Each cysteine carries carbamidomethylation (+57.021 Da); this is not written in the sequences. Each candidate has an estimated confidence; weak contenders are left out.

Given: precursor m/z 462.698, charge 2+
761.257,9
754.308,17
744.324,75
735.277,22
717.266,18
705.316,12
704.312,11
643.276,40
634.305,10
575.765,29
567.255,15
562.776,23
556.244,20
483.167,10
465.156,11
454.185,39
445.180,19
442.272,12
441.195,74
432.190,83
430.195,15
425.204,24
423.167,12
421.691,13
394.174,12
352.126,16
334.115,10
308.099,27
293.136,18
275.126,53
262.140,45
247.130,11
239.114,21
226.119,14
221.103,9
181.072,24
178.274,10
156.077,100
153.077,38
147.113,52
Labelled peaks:
y1 +K: 147.113
y2 +D: 262.140
y3 +Y: 425.204
y4 +M: 556.244
y5 +S: 643.276
y6 +T: 744.324
b1 +(carb)-H: 181.072
a1: 153.077
parent-NH3^2+: 454.185
Assignment: (carb)-HTSMYDK [0.90]
Chemical formula: C38H57N11O14S
Matched intensity: 33%
Bonds covered: 6 of 6
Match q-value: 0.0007
From protein: General transcription factor 3C polypeptide 5 (GTF3C5, Q9Y5Q8)
Protein positions: 142-148

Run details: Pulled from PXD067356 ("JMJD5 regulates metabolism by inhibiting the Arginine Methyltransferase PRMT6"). Organisms in this study: Homo sapiens and Mus musculus. PAC digest on HILIC beads (KingFisher) with trypsin; nanoLC on 25 cm Aurora C18 column, 70 min gradient; Orbitrap Fusion Lumos, DIA mode (45 windows). Experimental condition: genotype: JMJD5 catalytically dead mutant. The enzyme used for digestion was trypsin. Run on Orbitrap Fusion Lumos, fragmented with HCD.